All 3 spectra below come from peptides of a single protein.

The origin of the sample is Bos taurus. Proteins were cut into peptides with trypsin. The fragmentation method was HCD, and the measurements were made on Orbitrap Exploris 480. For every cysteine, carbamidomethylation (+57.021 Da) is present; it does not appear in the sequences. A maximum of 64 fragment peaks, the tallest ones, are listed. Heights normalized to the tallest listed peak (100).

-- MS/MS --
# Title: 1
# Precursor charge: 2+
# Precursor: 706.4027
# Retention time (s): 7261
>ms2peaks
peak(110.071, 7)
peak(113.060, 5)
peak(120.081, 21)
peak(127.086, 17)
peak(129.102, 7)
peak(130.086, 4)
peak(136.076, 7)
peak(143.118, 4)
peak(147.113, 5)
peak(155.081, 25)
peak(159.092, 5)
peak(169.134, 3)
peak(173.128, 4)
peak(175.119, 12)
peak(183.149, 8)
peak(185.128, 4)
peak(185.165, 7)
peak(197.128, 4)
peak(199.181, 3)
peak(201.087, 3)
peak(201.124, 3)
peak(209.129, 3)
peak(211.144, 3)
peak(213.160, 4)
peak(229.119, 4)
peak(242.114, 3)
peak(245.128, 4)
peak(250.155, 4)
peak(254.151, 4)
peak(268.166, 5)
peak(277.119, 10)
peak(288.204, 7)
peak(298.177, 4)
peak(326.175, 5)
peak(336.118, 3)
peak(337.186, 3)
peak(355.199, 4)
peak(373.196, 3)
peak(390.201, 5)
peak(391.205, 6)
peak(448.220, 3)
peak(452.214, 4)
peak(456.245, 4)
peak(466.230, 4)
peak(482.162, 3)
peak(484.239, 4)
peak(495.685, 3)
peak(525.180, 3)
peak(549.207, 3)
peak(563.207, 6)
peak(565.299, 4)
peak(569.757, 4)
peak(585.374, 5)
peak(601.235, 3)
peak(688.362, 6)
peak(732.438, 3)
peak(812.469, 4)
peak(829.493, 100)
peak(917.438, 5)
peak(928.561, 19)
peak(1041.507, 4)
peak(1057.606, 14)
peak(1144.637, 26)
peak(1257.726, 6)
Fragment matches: {"120.081": "imm. F", "127.086": "a2", "155.081": "b2", "169.134": "int. VP-CO", "173.128": "int. LS-CO", "175.119": "y1", "183.149": "int. PL-CO", "197.128": "int. VP", "201.124": "int. LS", "211.144": "int. PL", "229.119": "int. EV", "245.128": "int. PF", "250.155": "b3-H2O", "268.166": "b3", "288.204": "y2", "298.177": "int. PLS", "337.186": "b4-H2O", "355.199": "b4", "456.245": "a5", "466.230": "b5-H2O", "484.239": "b5", "565.299": "b6-H2O", "585.374": "y5", "732.438": "y6", "812.469": "y7-NH3", "829.493": "y7", "928.561": "y8", "1057.606": "y9", "1144.637": "y10", "1257.726": "y11"}
Suggested sequence: GPLSEVPFPSLIR (99%)

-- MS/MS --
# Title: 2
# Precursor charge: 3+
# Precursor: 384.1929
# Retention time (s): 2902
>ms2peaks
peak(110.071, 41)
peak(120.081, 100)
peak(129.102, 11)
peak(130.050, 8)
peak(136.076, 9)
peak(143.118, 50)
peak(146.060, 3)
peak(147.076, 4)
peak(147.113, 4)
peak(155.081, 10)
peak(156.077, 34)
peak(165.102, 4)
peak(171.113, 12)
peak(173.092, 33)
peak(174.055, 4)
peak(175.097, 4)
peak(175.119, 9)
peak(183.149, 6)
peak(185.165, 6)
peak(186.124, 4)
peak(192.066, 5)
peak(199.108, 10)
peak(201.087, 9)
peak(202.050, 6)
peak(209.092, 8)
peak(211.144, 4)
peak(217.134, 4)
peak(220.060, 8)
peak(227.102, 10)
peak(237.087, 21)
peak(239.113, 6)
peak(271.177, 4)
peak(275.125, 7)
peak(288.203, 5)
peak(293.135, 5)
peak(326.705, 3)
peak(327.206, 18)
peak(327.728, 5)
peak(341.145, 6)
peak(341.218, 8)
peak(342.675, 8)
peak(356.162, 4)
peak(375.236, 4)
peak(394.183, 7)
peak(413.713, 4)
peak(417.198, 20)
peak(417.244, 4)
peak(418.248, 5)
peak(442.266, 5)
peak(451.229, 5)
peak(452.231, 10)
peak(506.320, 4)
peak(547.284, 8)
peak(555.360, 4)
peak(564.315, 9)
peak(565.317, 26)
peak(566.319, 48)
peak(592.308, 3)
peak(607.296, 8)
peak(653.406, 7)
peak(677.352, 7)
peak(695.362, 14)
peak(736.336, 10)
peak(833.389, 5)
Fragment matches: {"110.071": "imm. H", "120.081": "imm. F", "143.118": "a2", "156.077": "y1", "171.113": "b2", "275.125": "y2-H2O", "293.135": "y2", "341.145": "int. PEN", "394.183": "y3", "417.198": "y7 2+", "607.296": "y5", "736.336": "y6", "833.389": "y7"}
Suggested sequence: AVFPENVTHH (99%)

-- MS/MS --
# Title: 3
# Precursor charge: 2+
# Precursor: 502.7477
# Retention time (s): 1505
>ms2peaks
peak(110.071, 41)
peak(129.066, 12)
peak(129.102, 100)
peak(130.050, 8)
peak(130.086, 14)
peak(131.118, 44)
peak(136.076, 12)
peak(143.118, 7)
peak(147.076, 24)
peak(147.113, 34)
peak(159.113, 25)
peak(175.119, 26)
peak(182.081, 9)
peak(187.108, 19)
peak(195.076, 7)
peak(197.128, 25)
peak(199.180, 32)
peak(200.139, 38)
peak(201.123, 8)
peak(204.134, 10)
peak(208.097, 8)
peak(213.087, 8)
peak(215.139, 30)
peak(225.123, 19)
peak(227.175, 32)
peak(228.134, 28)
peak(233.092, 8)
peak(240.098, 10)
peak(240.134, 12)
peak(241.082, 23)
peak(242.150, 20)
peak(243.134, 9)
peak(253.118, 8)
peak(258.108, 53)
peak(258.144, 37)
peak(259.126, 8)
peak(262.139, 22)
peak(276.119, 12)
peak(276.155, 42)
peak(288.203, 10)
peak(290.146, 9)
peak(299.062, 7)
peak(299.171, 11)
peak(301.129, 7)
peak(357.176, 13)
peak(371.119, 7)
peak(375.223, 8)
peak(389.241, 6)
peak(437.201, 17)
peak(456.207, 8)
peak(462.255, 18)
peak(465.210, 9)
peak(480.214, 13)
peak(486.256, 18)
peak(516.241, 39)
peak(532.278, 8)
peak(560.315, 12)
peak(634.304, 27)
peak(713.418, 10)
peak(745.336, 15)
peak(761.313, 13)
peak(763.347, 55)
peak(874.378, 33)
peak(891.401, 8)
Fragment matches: {"129.102": "y1-H2O", "130.086": "y1-NH3", "147.113": "y1", "225.123": "b2-NH3", "242.150": "b2", "262.139": "y2", "375.223": "y3", "437.201": "y8-H2O 2+", "462.255": "y4", "634.304": "y6", "745.336": "y7-H2O", "763.347": "y7", "874.378": "y8-NH3", "891.401": "y8"}
Suggested sequence: LQEGDSLDK (99%)

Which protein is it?
Oxygen-regulated protein 1 (RP1, Q8MJ05).